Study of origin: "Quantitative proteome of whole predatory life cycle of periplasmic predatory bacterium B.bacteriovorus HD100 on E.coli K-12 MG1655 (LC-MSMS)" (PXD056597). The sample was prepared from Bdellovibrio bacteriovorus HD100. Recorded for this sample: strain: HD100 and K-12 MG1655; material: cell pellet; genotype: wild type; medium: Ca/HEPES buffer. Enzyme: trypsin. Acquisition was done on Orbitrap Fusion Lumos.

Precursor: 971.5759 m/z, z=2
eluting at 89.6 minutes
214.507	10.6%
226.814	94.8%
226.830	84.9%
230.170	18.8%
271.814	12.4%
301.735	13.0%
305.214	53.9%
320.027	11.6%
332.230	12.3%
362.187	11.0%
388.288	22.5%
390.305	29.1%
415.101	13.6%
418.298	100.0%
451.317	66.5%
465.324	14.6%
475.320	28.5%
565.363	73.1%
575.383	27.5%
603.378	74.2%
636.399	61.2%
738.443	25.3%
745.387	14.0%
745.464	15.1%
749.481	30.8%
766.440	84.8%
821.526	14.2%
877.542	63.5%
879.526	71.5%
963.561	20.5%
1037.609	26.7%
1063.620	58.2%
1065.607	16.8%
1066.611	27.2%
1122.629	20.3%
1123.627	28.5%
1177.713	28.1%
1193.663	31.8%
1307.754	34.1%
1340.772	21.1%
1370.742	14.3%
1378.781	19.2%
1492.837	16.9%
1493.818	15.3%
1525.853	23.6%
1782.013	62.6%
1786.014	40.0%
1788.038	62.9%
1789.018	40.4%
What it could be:
* [TMTpro]-IGQYLWGALANK[TMTpro] (prob. 0.99)
Bond coverage: 11 of 11
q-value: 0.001
Protein match: Chemotaxis protein (Bd0663, Q6MQ24)
Protein's organism: Bdellovibrio bacteriovorus
Measured neutral mass: 1941.137 Da
Identified fragments:
305.214  whole tag
390.305  a1
418.298  b1
451.317  y1
475.320  b2
565.363  y2
575.383  a3
603.378  b3
636.399  y3
738.443  a4
749.481  y4
766.440  b4
877.542  y6
879.526  b5
1037.609  a6
1063.620  y7
1065.607  b6
1122.629  b7
1193.663  b8